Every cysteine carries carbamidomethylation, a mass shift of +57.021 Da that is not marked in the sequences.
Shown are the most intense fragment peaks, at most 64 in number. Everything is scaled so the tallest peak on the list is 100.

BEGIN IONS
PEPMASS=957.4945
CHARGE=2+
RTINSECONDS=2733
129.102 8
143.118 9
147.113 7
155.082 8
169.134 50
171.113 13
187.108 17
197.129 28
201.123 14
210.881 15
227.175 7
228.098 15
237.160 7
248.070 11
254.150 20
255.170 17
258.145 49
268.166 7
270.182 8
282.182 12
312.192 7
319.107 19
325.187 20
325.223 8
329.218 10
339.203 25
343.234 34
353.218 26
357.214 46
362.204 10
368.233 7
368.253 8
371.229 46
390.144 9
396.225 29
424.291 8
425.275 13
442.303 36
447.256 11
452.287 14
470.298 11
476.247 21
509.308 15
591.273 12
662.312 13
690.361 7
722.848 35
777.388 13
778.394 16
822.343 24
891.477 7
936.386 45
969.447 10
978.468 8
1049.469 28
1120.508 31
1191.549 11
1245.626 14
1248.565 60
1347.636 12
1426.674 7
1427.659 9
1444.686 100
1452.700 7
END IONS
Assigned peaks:
m/z 1444.686: y(15)+
m/z 1248.565: y(13)+
m/z 169.134: int. PV-CO
m/z 258.145: y(3)-NH3+
m/z 371.229: int. SLGL
m/z 357.214: b(4)+
m/z 936.386: y(9)+
m/z 442.303: a(5)+
m/z 722.848: y(15)++
m/z 1120.508: y(11)+
m/z 396.225: int. PVGAA
m/z 1049.469: y(10)+
m/z 197.129: int. PV
m/z 339.203: b(4)-H2O+
m/z 822.343: y(8)+
m/z 476.247: y(5)+
m/z 254.150: int. PVG
m/z 325.187: int. PVGA
m/z 187.108: b(2)+
m/z 509.308: int. PVGAAI
m/z 452.287: b(5)-H2O+
m/z 201.123: y(2)-NH3+
m/z 171.113: int. LG
m/z 662.312: y(7)+
m/z 282.182: b(3)-H2O+
m/z 591.273: y(6)+
m/z 1347.636: y(14)+
m/z 1191.549: y(12)+
m/z 470.298: b(5)+
m/z 362.204: y(4)+
m/z 329.218: a(4)+
m/z 1427.659: y(15)-NH3+
m/z 143.118: int. LG-CO
m/z 129.102: y(1)-H2O+
m/z 268.166: int. GLP
m/z 1426.674: y(15)-H2O+
m/z 147.113: y(1)+
Peptide candidates:
1) VSLGLPVGAAINCADNSGAK: 0.99
Monoisotopic mass: 1912.9677 Da
Precursor error: +3.5 ppm
Share of listed intensity explained: 74%
Bond coverage: 15 of 19
Measured neutral mass: 1912.974 Da
Order not shown by the fragments: V1-S2, L3-G4, S17-A19

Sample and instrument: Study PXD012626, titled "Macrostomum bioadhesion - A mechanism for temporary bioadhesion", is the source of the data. The sample originates from Macrostomum lignano. Conditions of this sample: strain: DV1; material: tail tissue; extract: deglycosylated. Peptides were generated by digestion with trypsin. Setup: Q Exactive, HCD.